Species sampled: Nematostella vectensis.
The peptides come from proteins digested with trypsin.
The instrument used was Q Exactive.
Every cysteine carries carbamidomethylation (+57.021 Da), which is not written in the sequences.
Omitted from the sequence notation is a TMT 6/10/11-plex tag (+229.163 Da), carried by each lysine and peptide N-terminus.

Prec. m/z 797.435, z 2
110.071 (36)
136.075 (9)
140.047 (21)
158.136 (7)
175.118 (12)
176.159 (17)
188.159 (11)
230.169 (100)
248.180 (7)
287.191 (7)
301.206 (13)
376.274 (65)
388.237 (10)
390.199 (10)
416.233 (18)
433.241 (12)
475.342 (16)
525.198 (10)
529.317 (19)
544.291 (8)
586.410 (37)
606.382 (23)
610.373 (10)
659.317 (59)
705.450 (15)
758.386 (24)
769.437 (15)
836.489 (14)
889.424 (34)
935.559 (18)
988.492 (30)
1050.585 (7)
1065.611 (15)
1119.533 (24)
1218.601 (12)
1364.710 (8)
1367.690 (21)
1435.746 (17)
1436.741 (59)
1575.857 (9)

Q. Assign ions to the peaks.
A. 230.169 is tag ion, 287.191 is b1, 376.274 is y1, 388.237 is a2, 416.233 is b2, 475.342 is y2, 544.291 is b3, 606.382 is y3, 659.317 is b4, 705.450 is y4, 758.386 is b5, 836.489 is y5, 889.424 is b6, 935.559 is y6, 988.492 is b7, 1050.585 is y7, 1119.533 is b8, 1218.601 is b9

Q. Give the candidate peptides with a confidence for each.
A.
1. GEQDVMVMVK (prob. 0.90)

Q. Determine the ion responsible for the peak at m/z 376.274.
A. Peak m/z 376.274 -> y1: the last residue (K), charge 1+.